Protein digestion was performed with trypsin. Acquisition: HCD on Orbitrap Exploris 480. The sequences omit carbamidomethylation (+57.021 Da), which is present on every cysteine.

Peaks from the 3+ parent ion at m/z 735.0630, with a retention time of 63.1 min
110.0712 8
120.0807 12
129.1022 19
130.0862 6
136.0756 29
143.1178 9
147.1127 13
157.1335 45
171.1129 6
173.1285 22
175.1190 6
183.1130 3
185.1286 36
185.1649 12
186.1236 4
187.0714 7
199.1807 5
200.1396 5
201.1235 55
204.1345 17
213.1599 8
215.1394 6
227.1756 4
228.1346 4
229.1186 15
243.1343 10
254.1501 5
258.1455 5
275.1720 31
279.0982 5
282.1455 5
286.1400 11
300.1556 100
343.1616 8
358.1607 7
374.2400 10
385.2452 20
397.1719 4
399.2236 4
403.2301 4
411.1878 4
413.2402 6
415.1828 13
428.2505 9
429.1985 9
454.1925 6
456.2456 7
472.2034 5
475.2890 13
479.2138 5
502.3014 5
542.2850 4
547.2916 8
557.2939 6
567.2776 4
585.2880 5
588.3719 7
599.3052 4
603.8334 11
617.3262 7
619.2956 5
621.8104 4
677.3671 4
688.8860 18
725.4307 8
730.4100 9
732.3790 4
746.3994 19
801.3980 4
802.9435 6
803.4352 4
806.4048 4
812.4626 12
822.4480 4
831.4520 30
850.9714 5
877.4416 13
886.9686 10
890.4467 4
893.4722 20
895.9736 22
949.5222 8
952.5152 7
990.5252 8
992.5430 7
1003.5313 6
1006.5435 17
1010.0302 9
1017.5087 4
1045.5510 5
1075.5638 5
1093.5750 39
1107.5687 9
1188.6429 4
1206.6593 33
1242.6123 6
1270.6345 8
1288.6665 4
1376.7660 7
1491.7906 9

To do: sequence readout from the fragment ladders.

With m/z 735.0630 and charge 3+, the precursor has a neutral mass of 2202.167 Da.

y ladder from the C-terminus, baseline water + proton = 19.018:
y1 147.1127: +128.0949 = K
y2 204.1345: +57.0218 = G
y3 275.1720: +71.0375 = A
y4 374.2400: +99.0680 = V
y5 475.2890: +101.0490 = T
y6 588.3719: +113.0829 = L/I
y7 725.4307: +137.0588 = H
y8 812.4626: +87.0319 = S
y9 949.5222: +137.0596 = H
y10 1006.5435: +57.0213 = G
y11 1093.5750: +87.0315 = S
y12 1206.6593: +113.0843 = L/I
y14 1376.7660: +170.1067 = a gap consistent with A + V, or G + L/I
y15 1491.7906: +115.0246 = D
Gap between the last y ion and the whole peptide (MH+): 711.38 = a gap (residues unknown)

The b ladder begins at 1.007 (a proton) and is read from the N-terminus:
b2 185.1286: +184.1213 = a gap consistent with A + L/I
b3 300.1556: +115.0270 = D
b4 413.2402: +113.0846 = L/I
b5 542.2850: +129.0448 = E
b6 599.3052: +57.0202 = G

Joining the ladders at b 599.3052 and y 1491.7906: 113.09 = L/I

Putting the steps together: [184.1213]DLEGLD[170.1067]LSGHSHLTVAGK. This is not a full sequence. Each L may be isoleucine.

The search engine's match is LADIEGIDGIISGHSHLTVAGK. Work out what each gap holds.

LA accounts for the 184.1213 gap (calc. 184.121).
GI accounts for the 170.1067 gap (calc. 170.106).
The peptide's calculated mass is 2202.164 Da.

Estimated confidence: 99%
Peak labels: imm H = 110.0712; y1-H2O = 129.1022; y1-NH3 = 130.0862; GI-CO internal = 143.1178; y1 = 147.1127; a2 = 157.1335; GI internal = 171.1129; IS-CO internal = 173.1285; IS-H2O internal = 183.1130; b2 = 185.1286; y2-H2O = 186.1236; AD internal = 187.0714; II-CO internal = 199.1807; IS internal = 201.1235; y2 = 204.1345; LT internal = 215.1394; II internal = 227.1756; VAG internal = 228.1346; DI internal = 229.1186; IE internal = 243.1343; y3-NH3 = 258.1455; y3 = 275.1720; b3-H2O = 282.1455; GID internal = 286.1400; b3 = 300.1556; GIDG internal = 343.1616; DIE internal = 358.1607; y4 = 374.2400; a4 = 385.2452; IDGI internal = 399.2236; b4 = 413.2402; DIEG internal = 415.1828; ADIE internal = 429.1985; y5 = 475.2890; b5 = 542.2850; y11(2+) = 547.2916; y6 = 588.3719; b6 = 599.3052; y12(2+) = 603.8334; y14(2+) = 688.8860; y7 = 725.4307; y15(2+) = 746.3994; y16(2+) = 802.9435; y8 = 812.4626; y17-H2O(2+) = 822.4480; y17(2+) = 831.4520; y18-H2O(2+) = 886.9686; y18(2+) = 895.9736; y9 = 949.5222; y19(2+) = 952.5152; y10 = 1006.5435; y20(2+) = 1010.0302; y21(2+) = 1045.5510; y11-H2O = 1075.5638; y11 = 1093.5750; y12-H2O = 1188.6429; y12 = 1206.6593; y14 = 1376.7660; y15 = 1491.7906